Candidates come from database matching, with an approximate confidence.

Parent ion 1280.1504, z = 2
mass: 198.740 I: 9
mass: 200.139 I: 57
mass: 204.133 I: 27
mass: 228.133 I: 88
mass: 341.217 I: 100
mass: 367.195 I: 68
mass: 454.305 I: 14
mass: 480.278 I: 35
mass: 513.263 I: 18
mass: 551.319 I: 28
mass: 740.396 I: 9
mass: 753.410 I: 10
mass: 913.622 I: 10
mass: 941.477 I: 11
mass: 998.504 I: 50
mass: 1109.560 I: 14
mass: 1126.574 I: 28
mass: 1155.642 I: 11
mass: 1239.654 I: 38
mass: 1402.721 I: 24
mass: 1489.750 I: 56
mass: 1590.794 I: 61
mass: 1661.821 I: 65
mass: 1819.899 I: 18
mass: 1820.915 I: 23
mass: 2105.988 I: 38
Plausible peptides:
1. NILLGNDSAATSYLQGSTTTALYGK (confidence 99%)
Mods: none
Intensity explained: 93%
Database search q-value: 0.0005
Precursor neutral mass: 2558.286 Da
Stretches of unproven order: N1-I2, G5-D7, S8-A9, S17-T18, G24-K25
Assigned peaks: [(204.133, "y2"), (367.195, "y3"), (480.278, "y4"), (551.319, "y5"), (753.410, "y7"), (941.477, "y9"), (998.504, "y10"), (1126.574, "y11"), (1239.654, "y12"), (1402.721, "y13"), (1489.750, "y14"), (1590.794, "y15"), (1661.821, "y16"), (1819.899, "y18"), (2105.988, "y21"), (228.133, "b2"), (341.217, "b3"), (454.305, "b4"), (740.396, "b7"), (200.139, "a2"), (1820.915, "y18 isotope")]

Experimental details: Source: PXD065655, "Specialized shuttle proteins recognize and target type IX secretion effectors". Sampled organism(s): Flavobacterium johnsoniae. Protease for the digest: trypsin. Recorded on Q Exactive Plus. Multiply charged fragments may be listed at their singly charged m/z, since the data were charge-deconvoluted.